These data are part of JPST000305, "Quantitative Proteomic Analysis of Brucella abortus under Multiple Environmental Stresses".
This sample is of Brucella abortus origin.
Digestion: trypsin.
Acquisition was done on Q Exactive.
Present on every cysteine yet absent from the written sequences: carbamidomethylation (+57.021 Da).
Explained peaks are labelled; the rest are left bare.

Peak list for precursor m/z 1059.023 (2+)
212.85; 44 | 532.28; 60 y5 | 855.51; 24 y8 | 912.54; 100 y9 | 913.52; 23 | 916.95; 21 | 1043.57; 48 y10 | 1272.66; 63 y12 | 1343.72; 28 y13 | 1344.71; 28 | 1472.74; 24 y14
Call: IGDPFDEATQMGPLISAAQR - very likely, 90%
Formula: C91H145N25O31S
Matched intensity: 75%
Cleavages seen: 7 of 19
Measured neutral mass: 2116.031 Da
Order not fixed by the main ion series: I1-D6, T9-Q10, P13-I15, S16-R20